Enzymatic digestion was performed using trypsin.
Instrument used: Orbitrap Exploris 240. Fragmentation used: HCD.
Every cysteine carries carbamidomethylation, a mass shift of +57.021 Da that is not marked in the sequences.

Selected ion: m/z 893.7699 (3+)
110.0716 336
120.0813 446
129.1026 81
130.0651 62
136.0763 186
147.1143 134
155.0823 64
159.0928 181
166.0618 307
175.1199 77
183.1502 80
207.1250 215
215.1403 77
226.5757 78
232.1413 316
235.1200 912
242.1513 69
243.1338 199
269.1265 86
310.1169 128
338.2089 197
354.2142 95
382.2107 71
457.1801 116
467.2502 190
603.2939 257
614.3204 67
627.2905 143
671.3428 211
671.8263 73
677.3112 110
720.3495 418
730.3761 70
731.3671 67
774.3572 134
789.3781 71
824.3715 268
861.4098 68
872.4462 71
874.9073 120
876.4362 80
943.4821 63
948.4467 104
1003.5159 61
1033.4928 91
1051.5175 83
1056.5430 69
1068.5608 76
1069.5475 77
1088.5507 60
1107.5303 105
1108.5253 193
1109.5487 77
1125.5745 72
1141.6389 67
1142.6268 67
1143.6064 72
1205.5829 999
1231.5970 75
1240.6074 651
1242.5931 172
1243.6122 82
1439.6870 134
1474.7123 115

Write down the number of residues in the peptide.
Length: 24 residues.

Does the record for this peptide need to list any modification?
Yes, cyclisation to pyroglutamate on the N-terminus.

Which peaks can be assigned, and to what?
110.0716 is imm H, 120.0813 is imm F, 155.0823 is int. PG, 175.1199 is y1, 207.1250 is int. PH-CO, 215.1403 is int. LE-CO, 232.1413 is y2, 235.1200 is int. PH, 243.1338 is int. LE, 269.1265 is int. PGN, 310.1169 is int. HGD, 338.2089 is b3, 382.2107 is int. PGNI, 467.2502 is b4, 603.2939 is y11^2+, 614.3204 is b5, 671.3428 is b6, 671.8263 is y12^2+, 677.3112 is y6, 720.3495 is y13^2+, 824.3715 is y7, 874.9073 is y16^2+, 948.4467 is y17^2+, 1033.4928 is y19^2+, 1051.5175 is y9, 1068.5608 is b9, 1108.5253 is y10, 1125.5745 is b10, 1205.5829 is y11, 1240.6074 is b11, 1439.6870 is y13, 1474.7123 is b13

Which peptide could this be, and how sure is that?
1. (-17.03)-QLLEFGLFHGDPHPGNIFAMQDGR (prob. 0.99)

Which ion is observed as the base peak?
m/z: 1205.5829 | Ion: y11 | Description: the last 11 residues (PGNIFAMQDGR), charge 1+

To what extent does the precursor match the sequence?
Calculated m/z 893.7639 implies an error of +6.7 ppm.

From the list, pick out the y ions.
y1, y2, y6, y7, y9, y10, y11, y12, y13, y16, y17 and y19.

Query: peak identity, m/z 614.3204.
It is b5 at m/z 614.3204: the first 5 residues (QLLEF), charge 1+.